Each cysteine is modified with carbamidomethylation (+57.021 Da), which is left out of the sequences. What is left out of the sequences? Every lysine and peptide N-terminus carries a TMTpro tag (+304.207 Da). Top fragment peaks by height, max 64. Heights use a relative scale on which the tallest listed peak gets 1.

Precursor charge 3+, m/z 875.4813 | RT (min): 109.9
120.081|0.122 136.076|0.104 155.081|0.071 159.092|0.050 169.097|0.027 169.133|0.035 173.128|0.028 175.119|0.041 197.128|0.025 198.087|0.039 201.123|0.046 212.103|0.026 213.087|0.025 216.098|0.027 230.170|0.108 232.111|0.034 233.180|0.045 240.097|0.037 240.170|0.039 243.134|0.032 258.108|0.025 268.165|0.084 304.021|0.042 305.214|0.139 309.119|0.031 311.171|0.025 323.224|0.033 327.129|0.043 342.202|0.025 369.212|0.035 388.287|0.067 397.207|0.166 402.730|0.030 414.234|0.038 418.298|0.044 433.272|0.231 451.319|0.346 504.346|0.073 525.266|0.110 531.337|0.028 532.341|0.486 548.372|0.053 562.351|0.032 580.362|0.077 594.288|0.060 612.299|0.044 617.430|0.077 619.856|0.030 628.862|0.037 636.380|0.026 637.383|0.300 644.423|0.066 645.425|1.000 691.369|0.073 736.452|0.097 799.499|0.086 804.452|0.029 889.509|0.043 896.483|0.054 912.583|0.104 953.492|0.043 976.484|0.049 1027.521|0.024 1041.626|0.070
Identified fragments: 155.081 (PG internal), 173.128 (SL-CO internal), 198.087 (QS-H2O internal), 201.123 (SL internal), 216.098 (QS internal), 240.097 (EQ-H2O internal), 243.134 (LE internal), 258.108 (EQ internal), 268.165 (IPG internal), 305.214 (whole tag), 342.202 (LLD internal), 397.207 (PGLE internal), 433.272 (b1), 451.319 (y1), 504.346 (a2), 525.266 (PGLEQ internal), 532.341 (b2), 562.351 (y2-H2O), 580.362 (y2), 612.299 (PGLEQS internal), 617.430 (a3), 637.383 (y3), 645.425 (b3), 736.452 (y4), 799.499 (b5), 896.483 (y5), 912.583 (b6), 1027.521 (y6), 1041.626 (b7)
Potential peptides:
- QVIPGLEQSLLDMCVGEK: confident, 99%
Formula: C102[13C]14H196N24[15N]4O35S2
Error: +0.4 ppm
Share of listed intensity explained: 71%
Bonds covered: 12 of 17
Protein: peptidylprolyl isomerase (Fkbp11, A6KCA2)
Location: 91-108
Organism: Rattus norvegicus

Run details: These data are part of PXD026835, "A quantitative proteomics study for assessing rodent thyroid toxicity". Source species: Rattus norvegicus. Sample details: strain: Wistar (RjHan:WI), male; material: liver; fraction: 2. Enzyme used for proteolysis: trypsin. Setup: Q Exactive HF, HCD.